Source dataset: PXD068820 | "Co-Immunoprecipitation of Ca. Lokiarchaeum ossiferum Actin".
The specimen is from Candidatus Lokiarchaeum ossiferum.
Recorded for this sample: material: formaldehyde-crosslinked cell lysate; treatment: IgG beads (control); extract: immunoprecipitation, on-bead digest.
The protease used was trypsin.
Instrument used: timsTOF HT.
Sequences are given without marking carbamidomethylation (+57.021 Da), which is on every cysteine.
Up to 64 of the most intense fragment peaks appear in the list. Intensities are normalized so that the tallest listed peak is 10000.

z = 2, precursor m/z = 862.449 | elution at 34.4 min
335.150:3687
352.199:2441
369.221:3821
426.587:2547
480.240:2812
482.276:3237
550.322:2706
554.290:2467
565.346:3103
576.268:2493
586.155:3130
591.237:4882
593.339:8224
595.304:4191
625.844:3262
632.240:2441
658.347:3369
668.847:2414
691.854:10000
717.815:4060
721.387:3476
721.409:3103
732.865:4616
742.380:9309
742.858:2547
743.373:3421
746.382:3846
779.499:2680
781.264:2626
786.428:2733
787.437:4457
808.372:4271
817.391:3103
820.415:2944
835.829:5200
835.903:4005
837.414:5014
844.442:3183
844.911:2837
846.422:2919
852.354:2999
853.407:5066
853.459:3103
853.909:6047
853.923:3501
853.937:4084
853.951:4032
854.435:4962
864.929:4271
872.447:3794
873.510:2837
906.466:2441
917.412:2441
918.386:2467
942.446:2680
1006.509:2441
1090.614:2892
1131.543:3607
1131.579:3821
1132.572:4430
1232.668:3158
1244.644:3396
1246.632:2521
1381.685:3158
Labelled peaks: y2 (335.150), a5 (565.346), b5 (593.339), b6 (721.409), y12-H2O++ (732.865), parent-H2O++ (853.459), parent-NH3++ (853.937), parent-NH3++ M+1 (854.435), b8 (906.466), y9 (1131.543), b10-NH3 (1131.579), y10 (1244.644), y11 (1381.685)
Best candidate: IQTHIQANEIQICR (prob. 0.90)
Modifications: only the fixed ones; Calculated monoisotopic mass: 1722.8835 Da; Intensity explained: 22%; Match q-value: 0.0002; Observed mass: 1722.883 Da; Residues whose order the peaks leave open: I1-T3, A7-N8, E9-I12, C13-R14